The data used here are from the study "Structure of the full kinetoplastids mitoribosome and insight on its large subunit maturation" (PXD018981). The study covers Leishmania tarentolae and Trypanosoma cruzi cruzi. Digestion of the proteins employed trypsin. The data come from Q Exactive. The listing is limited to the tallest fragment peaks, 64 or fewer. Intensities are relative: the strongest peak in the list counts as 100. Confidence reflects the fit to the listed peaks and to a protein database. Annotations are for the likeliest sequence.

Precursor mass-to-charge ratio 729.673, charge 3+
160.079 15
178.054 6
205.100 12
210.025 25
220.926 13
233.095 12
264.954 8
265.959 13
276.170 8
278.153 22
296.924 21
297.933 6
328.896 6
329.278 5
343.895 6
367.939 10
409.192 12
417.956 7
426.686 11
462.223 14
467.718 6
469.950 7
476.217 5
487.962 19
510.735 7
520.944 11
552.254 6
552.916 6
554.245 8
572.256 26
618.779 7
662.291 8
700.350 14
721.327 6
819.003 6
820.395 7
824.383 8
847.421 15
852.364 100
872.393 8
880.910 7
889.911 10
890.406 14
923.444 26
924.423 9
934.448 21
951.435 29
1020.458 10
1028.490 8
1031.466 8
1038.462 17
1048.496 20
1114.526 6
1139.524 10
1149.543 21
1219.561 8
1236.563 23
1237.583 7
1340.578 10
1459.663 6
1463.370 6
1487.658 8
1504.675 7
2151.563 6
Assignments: 205.100 (y3++), 233.095 (b2), 276.170 (FK internal), 278.153 (y2), 409.192 (y3), 426.686 (b7++), 476.217 (b8++), 510.735 (b9-H2O++), 552.254 (b4), 554.245 (y4-H2O), 572.256 (y4), 618.779 (y10++), 662.291 (b12-NH3++), 700.350 (y5), 847.421 (y6), 852.364 (b7), 880.910 (b15-H2O++), 889.911 (b15++), 890.406 (b15++ isotope), 923.444 (a8), 934.448 (y7), 951.435 (b8), 1020.458 (b9-H2O), 1028.490 (y17++), 1031.466 (y8-NH3), 1038.462 (b9), 1048.496 (y8), 1139.524 (b10), 1149.543 (y9), 1219.561 (y10-NH3), 1236.563 (y10), 1340.578 (b12), 1459.663 (a13), 1487.658 (b13)
Rank 1: MTYREGNVSTNSFKYMMK (prob. 99%)
Modifications: none
Formula: C94H147N25O29S3
Theoretical neutral mass: 2185.9959 Da
Explained intensity: 65%